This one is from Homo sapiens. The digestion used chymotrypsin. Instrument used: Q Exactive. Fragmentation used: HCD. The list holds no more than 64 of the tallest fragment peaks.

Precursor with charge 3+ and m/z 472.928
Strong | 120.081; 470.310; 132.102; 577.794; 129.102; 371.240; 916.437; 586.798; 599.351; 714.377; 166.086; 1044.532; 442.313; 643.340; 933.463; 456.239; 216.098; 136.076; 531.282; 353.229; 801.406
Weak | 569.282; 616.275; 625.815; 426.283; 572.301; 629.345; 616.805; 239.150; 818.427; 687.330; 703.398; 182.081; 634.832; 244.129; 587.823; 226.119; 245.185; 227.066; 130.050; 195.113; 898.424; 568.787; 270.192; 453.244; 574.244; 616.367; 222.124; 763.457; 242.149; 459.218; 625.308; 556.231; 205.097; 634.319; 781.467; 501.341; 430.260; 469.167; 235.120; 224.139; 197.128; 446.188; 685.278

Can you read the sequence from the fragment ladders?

The 3+ precursor at m/z 472.928 corresponds to a neutral mass of 1415.762 Da.

For the y series, read from the C-terminus and start from water plus a proton (19.018):
y1 132.102: +113.084 = L/I
y2 245.185: +113.083 = L/I
y4 501.341: +256.156 = possibly K + Q (order not shown)
y5 616.367: +115.026 = D
y6 703.398: +87.031 = S
y7 818.427: +115.029 = D
Remainder from the last y ion to MH+: 598.34 = a stretch of undetermined residues

b ions, from the N-terminus, starting at a proton (1.007):
b2 270.192: +269.185 = possibly L/I + R (order not shown)
b3 371.240: +101.048 = T
b4 470.310: +99.070 = V
b5 599.351: +129.041 = E
b6 714.377: +115.026 = D
b7 801.406: +87.029 = S
b8 916.437: +115.031 = D
b9 1044.532: +128.095 = K
From the end of the b ladder to the whole peptide (MH+, less water): 354.23 = a stretch of undetermined residues

Given the precursor mass, the b ion at 1044.532 and the y ion at 245.185 break bonds that are 128.06 apart: Q

Reading, N- to C-terminus: [269.185]TVEDSDKQLL (unresolved stretches are given as masses). I and L are not distinguished.

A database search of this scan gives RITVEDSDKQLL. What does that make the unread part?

269.185 = RI (calculated 269.185)
Calculated mass 1415.762 Da; observed 1415.762 Da.

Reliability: 99%
Fragment ions: 132.102 = y1+ | 242.149 = internal QL | 244.129 = internal DK | 245.185 = y2+ | 270.192 = b2+ | 353.229 = b3-H2O+ | 371.240 = b3+ | 442.313 = a4+ | 446.188 = internal DSDK | 459.218 = internal SDKQ | 470.310 = b4+ | 501.341 = y4+ | 577.794 = b10-H2O++ | 586.798 = b10++ | 599.351 = b5+ | 616.367 = y5+ | 634.832 = b11-NH3++ | 643.340 = b11++ | 703.398 = y6+ | 714.377 = b6+ | 801.406 = b7+ | 818.427 = y7+ | 898.424 = b8-H2O+ | 916.437 = b8+ | 1044.532 = b9+